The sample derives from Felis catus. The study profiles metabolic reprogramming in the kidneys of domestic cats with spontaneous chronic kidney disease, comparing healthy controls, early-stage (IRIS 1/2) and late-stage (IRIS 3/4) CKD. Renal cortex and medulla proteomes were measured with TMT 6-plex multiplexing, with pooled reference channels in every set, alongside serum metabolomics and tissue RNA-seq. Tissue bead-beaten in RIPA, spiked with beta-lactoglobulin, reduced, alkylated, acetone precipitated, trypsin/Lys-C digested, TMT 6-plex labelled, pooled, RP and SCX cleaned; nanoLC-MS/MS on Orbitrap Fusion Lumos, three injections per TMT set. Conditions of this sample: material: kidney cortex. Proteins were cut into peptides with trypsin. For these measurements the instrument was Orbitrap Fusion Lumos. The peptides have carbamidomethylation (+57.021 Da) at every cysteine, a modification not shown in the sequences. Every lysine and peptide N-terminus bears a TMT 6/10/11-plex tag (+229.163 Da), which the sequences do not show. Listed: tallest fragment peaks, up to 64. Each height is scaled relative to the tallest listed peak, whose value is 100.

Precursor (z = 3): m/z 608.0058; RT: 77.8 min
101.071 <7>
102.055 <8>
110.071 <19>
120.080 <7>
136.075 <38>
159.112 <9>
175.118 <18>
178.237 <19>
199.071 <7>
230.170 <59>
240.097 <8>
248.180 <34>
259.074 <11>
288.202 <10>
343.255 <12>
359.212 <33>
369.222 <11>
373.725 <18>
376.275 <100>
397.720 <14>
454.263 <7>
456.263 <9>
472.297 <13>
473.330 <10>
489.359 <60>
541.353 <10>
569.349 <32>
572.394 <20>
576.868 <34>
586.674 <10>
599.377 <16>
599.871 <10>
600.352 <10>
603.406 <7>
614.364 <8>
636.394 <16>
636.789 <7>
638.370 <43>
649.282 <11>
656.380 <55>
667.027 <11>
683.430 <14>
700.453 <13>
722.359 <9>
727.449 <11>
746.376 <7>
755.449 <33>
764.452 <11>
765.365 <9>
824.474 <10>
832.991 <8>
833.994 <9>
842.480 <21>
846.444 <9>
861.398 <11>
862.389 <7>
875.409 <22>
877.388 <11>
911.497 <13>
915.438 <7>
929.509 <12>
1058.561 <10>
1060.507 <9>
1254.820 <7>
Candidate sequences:
1. EPISVSSEQM(+15.99)LK - 99%
Calculated monoisotopic mass: 1820.9959 Da
Mass error: -0.2 ppm
Explained intensity: 54%
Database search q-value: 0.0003
Protein's organism: Felis catus
Neutral mass: 1820.996 Da
Order not shown by the fragments: none
Matched peaks:
- 376.275: y1
- 489.359: y2
- 636.394: y3
- 764.452: y4
- 359.212: b1
- 456.263: b2
- 569.349: b3
- 656.380: b4
- 755.449: b5
- 842.480: b6
- 929.509: b7
- 1058.561: b8
- 572.394: y3-CH4SO
- 700.453: y4-CH4SO
- 638.370: b4-H2O
- 824.474: b6-H2O
- 911.497: b7-H2O
- 541.353: a3
- 727.449: a5
- 586.674: precursor-CH4SO+++
- 101.071: immonium Q
- 102.055: immonium E
- 230.170: tag ion